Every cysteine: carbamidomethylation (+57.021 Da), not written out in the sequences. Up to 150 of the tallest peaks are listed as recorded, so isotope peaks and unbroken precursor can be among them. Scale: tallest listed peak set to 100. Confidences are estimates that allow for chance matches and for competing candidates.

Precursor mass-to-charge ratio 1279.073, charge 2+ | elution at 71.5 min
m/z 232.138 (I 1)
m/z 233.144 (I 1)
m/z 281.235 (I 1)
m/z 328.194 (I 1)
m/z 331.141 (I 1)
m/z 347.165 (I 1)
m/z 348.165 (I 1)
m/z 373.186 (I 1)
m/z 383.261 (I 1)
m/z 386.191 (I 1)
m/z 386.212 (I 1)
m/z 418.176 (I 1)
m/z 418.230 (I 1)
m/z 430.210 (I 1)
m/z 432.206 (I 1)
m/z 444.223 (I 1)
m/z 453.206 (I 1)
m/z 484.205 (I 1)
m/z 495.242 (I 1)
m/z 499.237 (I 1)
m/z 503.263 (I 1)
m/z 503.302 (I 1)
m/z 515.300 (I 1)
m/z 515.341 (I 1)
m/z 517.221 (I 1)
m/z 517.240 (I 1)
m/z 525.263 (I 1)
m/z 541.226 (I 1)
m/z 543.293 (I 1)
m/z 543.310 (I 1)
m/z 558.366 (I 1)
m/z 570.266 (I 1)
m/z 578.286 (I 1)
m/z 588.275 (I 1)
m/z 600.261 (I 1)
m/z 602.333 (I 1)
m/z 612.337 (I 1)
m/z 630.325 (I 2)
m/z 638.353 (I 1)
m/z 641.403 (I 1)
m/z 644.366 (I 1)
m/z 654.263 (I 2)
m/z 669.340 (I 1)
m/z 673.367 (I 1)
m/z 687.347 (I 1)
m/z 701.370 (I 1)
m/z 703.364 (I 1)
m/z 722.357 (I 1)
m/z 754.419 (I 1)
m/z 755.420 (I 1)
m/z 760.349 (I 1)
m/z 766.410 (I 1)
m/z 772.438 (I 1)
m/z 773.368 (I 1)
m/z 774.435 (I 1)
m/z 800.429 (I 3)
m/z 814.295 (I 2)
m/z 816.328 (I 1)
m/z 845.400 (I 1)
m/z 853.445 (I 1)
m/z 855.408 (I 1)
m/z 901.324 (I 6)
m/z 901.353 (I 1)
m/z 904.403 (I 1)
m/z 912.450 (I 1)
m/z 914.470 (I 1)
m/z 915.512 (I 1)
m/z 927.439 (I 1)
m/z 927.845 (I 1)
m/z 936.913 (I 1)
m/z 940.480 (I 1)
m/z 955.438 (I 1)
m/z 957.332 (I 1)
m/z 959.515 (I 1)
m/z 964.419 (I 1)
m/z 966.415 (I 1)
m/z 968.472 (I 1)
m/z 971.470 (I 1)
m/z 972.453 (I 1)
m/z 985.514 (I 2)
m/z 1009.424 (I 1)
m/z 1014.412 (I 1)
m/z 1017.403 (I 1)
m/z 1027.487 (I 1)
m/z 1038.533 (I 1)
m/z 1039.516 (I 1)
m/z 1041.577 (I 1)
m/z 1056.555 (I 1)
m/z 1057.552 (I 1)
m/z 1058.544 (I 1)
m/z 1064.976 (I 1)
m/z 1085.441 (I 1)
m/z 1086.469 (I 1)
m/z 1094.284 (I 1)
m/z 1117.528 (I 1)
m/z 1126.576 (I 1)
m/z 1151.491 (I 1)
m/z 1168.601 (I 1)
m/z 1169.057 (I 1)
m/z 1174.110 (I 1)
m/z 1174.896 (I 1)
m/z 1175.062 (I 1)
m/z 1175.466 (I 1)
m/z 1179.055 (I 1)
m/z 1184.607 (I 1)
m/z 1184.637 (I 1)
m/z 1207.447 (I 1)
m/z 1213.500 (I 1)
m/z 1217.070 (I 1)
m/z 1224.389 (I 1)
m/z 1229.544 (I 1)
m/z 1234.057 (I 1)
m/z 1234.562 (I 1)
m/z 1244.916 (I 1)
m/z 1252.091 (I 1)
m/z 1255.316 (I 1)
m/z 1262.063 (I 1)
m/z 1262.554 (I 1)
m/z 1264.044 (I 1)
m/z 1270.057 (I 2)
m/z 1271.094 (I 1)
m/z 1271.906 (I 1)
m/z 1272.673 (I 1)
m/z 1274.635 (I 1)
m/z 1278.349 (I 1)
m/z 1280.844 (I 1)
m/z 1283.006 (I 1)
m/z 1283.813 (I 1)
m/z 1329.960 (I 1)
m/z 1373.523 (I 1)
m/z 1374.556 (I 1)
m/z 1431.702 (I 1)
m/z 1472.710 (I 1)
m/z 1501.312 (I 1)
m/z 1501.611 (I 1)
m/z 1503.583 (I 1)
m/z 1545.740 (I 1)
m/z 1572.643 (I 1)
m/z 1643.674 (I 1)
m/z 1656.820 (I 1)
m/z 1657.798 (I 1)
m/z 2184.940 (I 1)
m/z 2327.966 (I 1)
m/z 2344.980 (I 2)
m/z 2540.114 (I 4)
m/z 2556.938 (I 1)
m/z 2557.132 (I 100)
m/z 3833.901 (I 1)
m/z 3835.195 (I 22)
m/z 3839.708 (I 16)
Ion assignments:
232.138: y2
347.165: y3
654.263: y5
814.295: y6
901.324: y7
1014.412: y8
1085.441: y9
1213.500: y10
1373.523: y11
1572.643: y13
1643.674: y14
964.419: y17^2+
2184.940: y20
2344.980: y21
1229.544: y22^2+
373.186: b3
430.210: b4
543.293: b5
630.325: b6
687.347: b7
800.429: b8
914.470: b9
985.514: b10
1056.555: b11
1184.607: b12
1656.820: b16
2327.966: y21-17
669.340: b7-18
968.472: b10-17
1038.533: b11-18
1039.516: b11-17
515.300: a5
602.333: a6
772.438: a8
1270.057: p-18^2+
2557.132: p
348.165: y3 iso1
1057.552: b11 iso1
Likeliest peptide: VLCGLSGINAAQCQAISCCFDGR
Reliability: 99%
Could also be: none
Modified residues: only the fixed ones; Molecular formula: C103H169N33O35S4; Theoretical neutral mass: 2556.1342 Da; Backbone bonds with an ion: 20 of 22; Precursor neutral mass: 2556.131 Da; Residues the ladder does not order: C19-F20, G22-R23

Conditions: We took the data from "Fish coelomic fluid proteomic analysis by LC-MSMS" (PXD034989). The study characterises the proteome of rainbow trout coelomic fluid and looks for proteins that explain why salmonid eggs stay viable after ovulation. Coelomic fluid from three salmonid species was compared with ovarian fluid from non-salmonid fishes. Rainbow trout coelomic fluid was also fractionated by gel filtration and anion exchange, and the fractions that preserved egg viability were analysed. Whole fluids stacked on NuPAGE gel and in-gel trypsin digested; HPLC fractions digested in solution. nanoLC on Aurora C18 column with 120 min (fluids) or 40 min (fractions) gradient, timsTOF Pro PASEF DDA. Enzyme used for proteolysis: trypsin. The peptides were measured on timsTOF Pro.